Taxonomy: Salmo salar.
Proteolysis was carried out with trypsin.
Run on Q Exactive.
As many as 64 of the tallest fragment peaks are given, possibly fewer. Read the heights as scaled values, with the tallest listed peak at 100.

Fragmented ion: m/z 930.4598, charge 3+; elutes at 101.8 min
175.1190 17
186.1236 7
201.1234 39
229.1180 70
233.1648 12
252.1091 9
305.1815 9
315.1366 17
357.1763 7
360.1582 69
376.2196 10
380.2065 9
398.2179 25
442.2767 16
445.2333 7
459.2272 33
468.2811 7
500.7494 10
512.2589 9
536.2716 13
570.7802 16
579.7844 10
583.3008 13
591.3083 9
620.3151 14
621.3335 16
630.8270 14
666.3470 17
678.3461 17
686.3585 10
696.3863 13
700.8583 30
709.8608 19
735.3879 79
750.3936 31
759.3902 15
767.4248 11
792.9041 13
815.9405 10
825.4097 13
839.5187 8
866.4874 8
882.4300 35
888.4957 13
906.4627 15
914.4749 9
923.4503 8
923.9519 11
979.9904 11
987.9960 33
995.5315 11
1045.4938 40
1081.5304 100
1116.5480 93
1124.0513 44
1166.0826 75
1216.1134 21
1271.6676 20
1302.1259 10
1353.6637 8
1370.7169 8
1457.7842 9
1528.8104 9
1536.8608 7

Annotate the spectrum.
y1 175.1190, y4 442.2767, y7 839.5187, y11++ 621.3335, y13++ 735.3879, y14++ 792.9041, y16++ 906.4627, y17++ 987.9960, y20++ 1116.5480, y21++ 1166.0826, b2 229.1180, b3 360.1582, b4 459.2272, b7 686.3585, y12-NH3 1353.6637, a2 201.1234, int VAGE 357.1763

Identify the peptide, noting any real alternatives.
1. DLMVVAGEYNIDVEEGSEQRIPVAR (almost certain, 99%)
Further peaks fit a co-eluting peptide: FIHNALAVEHQASVIIYGFSSQASAK [z=3] - y3 305.1815, y4 376.2196, b3 398.2179, b4 512.2589, b5 583.3008, y6 591.3083, y7 678.3461, b6 696.3863, b7 767.4248, y8 825.4097, b8 866.4874, y9 882.4300, b9 995.5315, y10 1045.4938, y12 1271.6676, y15 1528.8104